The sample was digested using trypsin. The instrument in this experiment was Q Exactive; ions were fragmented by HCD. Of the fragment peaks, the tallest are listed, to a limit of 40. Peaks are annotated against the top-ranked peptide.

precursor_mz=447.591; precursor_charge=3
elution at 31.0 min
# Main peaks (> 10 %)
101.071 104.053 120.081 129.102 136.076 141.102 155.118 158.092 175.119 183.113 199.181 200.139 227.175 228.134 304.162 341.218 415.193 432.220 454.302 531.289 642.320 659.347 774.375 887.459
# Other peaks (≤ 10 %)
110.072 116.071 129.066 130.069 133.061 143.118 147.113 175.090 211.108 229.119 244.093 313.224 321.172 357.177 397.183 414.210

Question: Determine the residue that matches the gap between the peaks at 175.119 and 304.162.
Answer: Observed difference: 129.043. Matching residue: glutamate (E). Residue mass: 129.043.

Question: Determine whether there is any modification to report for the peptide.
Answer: No, none to report.

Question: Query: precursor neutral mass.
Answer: Applying (m/z − 1.00728) × 3 yields 1339.751 Da.

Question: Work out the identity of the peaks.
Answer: 175.12 [y1 +R], 304.16 [y2 +E], 432.22 [y3 +Q], 531.29 [y4 +V], 659.35 [y5 +Q], 774.38 [y6 +D], 887.46 [y7 +L], 228.13 [b2 +NI], 341.22 [b3 +L], 454.30 [b4 +I], 158.09 [y1-NH3], 414.21 [y3-H2O], 415.19 [y3-NH3], 642.32 [y5-NH3], 321.17 [y5-H2O^2+], 211.11 [b2-NH3], 200.14 [a2], 313.22 [a3], 199.18 [IL-CO internal], 227.18 [IL internal], 229.12 [LD internal], 244.09 [DQ internal], 357.18 [LDQ internal], 101.07 [imm. Q]

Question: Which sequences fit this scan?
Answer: NILILDQVQER
Conf.: very strong

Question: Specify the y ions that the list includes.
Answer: y1, y2, y3, y4, y5, y6 and y7.

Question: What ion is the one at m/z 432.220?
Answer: The ion at m/z 432.220 is y3, corresponding to the last 3 residues (QER), charge 1+.

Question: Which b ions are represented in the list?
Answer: b2, b3 and b4.